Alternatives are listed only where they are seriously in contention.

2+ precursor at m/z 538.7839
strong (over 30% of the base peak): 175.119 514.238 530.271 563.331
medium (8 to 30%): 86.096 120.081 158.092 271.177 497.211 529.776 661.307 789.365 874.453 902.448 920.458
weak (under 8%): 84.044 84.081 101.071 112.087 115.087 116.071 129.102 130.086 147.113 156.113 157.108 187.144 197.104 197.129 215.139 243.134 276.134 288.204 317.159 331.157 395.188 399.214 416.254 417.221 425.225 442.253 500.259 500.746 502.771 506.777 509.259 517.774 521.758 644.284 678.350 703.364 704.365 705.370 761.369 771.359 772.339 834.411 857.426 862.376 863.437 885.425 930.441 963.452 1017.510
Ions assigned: 175.119 is y1 +R, 288.204 is y2 +I, 563.331 is y4 +FQ, 863.437 is y7 +GQD, 920.458 is y8 +G, 399.214 is b4, 514.238 is b5 +D, 661.307 is b6 +F, 331.157 is b6^2+, 789.365 is b7 +Q, 395.188 is b7^2+, 902.448 is b8 +I, 157.108 is y1-H2O, 158.092 is y1-NH3, 271.177 is y2-NH3, 197.104 is b2-NH3, 497.211 is b5-NH3, 644.284 is b6-NH3, 771.359 is b7-H2O, 772.339 is b7-NH3, 885.425 is b8-NH3, 761.369 is a7, 874.453 is a8, 529.776 is parent-H2O^2+, 530.271 is parent-NH3^2+, 276.134 is internal FQ, 84.044 is immonium Q-NH3, 86.096 is immonium L/I, 101.071 is immonium Q, 112.087 is immonium R-NH3, 120.081 is immonium F
Best match: RGGQDFQIR
How sure: very strong
Close rivals: -
PTMs: none
Share of listed intensity explained: 81%
Backbone bonds with an ion: 7 of 8
From protein: PDZ domain-containing protein (KIW84_075429, A0A9D4VWN6)
Protein's organism: Pisum sativum
Measured neutral mass: 1075.553 Da
Stretches of unproven order: G3-Q4

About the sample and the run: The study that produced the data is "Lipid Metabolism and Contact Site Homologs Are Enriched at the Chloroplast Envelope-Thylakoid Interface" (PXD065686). The biological source of the sample is Lathyrus oleraceus. Proteins were proteolysed with trypsin. Data acquired on Orbitrap Eclipse.